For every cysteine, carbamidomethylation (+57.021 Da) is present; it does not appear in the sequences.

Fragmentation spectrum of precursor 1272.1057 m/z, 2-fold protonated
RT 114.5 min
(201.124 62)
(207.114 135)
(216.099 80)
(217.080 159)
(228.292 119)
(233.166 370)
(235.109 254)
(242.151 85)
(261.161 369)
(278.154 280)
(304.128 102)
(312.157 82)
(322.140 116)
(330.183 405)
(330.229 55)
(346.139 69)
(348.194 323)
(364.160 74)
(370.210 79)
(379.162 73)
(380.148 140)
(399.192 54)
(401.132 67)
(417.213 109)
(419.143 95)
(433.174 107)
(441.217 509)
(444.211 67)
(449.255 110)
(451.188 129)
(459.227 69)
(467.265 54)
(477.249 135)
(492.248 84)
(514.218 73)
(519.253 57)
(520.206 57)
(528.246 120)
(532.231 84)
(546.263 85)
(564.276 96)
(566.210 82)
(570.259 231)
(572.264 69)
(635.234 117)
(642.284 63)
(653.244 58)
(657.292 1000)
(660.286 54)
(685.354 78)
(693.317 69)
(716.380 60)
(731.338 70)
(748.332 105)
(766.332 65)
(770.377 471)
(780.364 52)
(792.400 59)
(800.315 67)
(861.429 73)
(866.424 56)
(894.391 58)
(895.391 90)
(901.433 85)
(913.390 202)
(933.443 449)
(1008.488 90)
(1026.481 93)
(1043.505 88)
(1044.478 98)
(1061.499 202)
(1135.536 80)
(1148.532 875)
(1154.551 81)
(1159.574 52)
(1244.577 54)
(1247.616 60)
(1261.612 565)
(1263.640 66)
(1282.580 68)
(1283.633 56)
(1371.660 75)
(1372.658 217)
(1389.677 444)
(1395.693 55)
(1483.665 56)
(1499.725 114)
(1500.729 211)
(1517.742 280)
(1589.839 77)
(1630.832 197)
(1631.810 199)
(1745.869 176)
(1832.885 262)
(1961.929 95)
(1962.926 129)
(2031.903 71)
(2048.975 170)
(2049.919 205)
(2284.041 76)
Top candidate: LFSFSESDLQQLSQYISEYMK - 0.99
Modifications: none; Monoisotopic mass: 2542.1938 Da; Intensity explained: 75%; Measured neutral mass: 2542.197 Da; Residues whose order the peaks leave open: L1-F2, M20-K21
Peak annotations:
  278.154 y2 +MK
  441.217 y3 +Y
  570.259 y4 +E
  657.292 y5 +S
  770.377 y6 +I
  933.443 y7 +Y
  1061.499 y8 +Q
  1148.532 y9 +S
  1261.612 y10 +L
  1389.677 y11 +Q
  1517.742 y12 +Q
  1630.832 y13 +L
  1745.869 y14 +D
  1832.885 y15 +S
  1961.929 y16 +E
  2048.975 y17 +S
  261.161 b2 +LF
  348.194 b3 +S
  913.390 b8
  1026.481 b9 +L
  1154.551 b10 +Q
  1282.580 b11 +Q
  1395.693 b12 +L
  1043.505 y8-H2O
  1044.478 y8-NH3
  1244.577 y10-NH3
  1371.660 y11-H2O
  1372.658 y11-NH3
  1499.725 y12-H2O
  1500.729 y12-NH3
  2031.903 y17-NH3
  330.183 b3-H2O
  477.249 b4-H2O
  564.276 b5-H2O
  693.317 b6-H2O
  780.364 b7-H2O
  895.391 b8-H2O
  233.166 a2
  201.124 int. LS
  207.114 int. FS-CO
  216.099 int. SQ
  217.080 int. SE
  235.109 int. FS
  242.151 int. LQ
  304.128 int. SFS-H2O
  322.140 int. SFS
  370.210 int. LQQ
  379.162 int. SQY
  380.148 int. SEY
  419.143 int. SESD
  444.211 int. SDLQ
  492.248 int. LSQY
  1962.926 y16 iso1

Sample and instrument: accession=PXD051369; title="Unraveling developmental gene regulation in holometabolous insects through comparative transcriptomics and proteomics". Sample source (organism): Bombyx mori. The sample: material: whole animal; time: pupa, day 3 post-pupation; stage: pupa. The enzyme used for digestion was trypsin. Note that the data were acquired on Orbitrap Exploris 480 with HCD fragmentation.